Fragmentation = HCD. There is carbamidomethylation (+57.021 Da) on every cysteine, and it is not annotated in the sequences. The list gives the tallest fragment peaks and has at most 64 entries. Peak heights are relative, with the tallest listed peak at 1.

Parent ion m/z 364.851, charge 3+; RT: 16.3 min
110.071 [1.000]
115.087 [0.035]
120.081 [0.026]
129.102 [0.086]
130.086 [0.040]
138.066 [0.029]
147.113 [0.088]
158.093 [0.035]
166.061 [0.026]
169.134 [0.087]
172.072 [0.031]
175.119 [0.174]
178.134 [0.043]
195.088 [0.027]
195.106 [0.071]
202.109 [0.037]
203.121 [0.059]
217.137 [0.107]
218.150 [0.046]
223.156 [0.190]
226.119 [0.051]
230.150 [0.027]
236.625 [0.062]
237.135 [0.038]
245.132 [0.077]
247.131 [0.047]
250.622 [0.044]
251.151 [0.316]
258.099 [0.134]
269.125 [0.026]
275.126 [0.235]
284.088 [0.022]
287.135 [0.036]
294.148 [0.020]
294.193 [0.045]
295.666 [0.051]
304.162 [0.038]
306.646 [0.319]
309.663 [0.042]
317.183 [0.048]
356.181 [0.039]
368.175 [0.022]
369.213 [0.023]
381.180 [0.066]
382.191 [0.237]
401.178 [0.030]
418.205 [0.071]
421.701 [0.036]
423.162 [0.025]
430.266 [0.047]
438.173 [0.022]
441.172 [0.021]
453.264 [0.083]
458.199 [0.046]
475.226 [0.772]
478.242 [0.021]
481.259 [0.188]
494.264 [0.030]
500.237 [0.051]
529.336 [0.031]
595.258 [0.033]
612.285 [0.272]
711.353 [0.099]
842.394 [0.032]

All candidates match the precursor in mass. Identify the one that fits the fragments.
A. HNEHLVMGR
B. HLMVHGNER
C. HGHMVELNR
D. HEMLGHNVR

Answer: B

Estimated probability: 99%
Assigned peaks:
| m/z | ion |
|---|---|
| 175.119 | y1 |
| 304.162 | y2 |
| 418.205 | y3 |
| 475.226 | y4 |
| 612.285 | y5 |
| 306.646 | y5^2 |
| 711.353 | y6 |
| 356.181 | y6^2 |
| 842.394 | y7 |
| 421.701 | y7^2 |
| 478.242 | y8^2 |
| 251.151 | b2 |
| 382.191 | b3 |
| 481.259 | b4 |
| 309.663 | b5^2 |
| 158.093 | y1-17 |
| 287.135 | y2-17 |
| 401.178 | y3-17 |
| 458.199 | y4-17 |
| 595.258 | y5-17 |
| 223.156 | a2 |
| 453.264 | a4 |
| 172.072 | internal GN |
| 195.088 | internal HG |
| 217.137 | internal LM-28 |
| 237.135 | internal VH |
| 245.132 | internal LM |
| 368.175 | internal MVH |
| 438.173 | internal HGNE |
| 110.071 | immonium H |